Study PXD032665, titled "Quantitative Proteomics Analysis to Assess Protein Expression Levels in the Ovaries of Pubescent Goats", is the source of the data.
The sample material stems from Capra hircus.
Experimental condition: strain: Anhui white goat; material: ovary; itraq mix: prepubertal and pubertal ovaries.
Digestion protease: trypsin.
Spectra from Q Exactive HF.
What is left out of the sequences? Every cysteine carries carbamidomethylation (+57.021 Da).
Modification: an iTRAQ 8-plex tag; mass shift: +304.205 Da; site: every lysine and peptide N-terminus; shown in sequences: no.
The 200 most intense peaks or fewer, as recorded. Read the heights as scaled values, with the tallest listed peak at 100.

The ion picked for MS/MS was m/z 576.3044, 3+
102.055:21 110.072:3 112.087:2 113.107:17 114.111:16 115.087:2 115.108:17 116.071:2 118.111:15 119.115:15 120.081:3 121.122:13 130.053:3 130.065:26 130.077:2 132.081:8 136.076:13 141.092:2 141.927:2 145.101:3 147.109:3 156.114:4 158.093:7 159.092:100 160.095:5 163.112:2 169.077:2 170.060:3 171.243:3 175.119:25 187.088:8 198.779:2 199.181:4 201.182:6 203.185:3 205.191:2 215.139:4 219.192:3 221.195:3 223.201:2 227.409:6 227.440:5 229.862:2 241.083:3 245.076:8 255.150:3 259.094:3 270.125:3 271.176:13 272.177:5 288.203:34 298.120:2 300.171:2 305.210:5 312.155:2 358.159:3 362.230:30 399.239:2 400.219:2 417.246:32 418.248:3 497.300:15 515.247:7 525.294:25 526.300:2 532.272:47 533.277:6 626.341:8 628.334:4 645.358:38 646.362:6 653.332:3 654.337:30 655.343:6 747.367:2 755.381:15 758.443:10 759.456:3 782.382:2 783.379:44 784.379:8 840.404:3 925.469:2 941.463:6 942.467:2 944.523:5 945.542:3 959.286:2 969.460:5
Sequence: GYEEWLLN[Deamidated]EIR (99%)
Chemical formula: C72[13C]7H119N18[15N]O24; Calculated mass: 1725.8881 Da; Error: +1.9 ppm; Backbone bonds with an ion: 10 of 10; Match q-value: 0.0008; Residues the ladder does not order: none
Explained peaks:
* 102.055 = immonium E
* 112.087 = immonium R-17
* 113.107 = tag reporter
* 114.111 = tag reporter
* 115.108 = tag reporter
* 118.111 = tag reporter
* 119.115 = tag reporter
* 121.122 = tag reporter
* 136.076 = immonium Y
* 158.093 = y1-17
* 159.092 = immonium W
* 160.095 = immonium W iso1
* 175.119 = y1
* 241.083 = int. EE-18
* 245.076 = int. N[Deamidated]E
* 259.094 = int. EE
* 271.176 = y2-17
* 272.177 = int. WL-28
* 288.203 = y2
* 300.171 = int. WL
* 358.159 = int. LN[Deamidated]E
* 362.230 = b1
* 399.239 = y3-18
* 400.219 = y3-17
* 417.246 = y3
* 418.248 = y3 iso1
* 497.300 = a2
* 515.247 = y4-17
* 525.294 = b2
* 526.300 = b2 iso1
* 532.272 = y4
* 533.277 = y4 iso1
* 626.341 = a3
* 628.334 = y5-17
* 645.358 = y5
* 646.362 = y5 iso1
* 654.337 = b3
* 655.343 = b3 iso1
* 758.443 = y6
* 783.379 = b4
* 784.379 = b4 iso1
* 941.463 = a5
* 942.467 = a5 iso1
* 944.523 = y7
* 969.460 = b5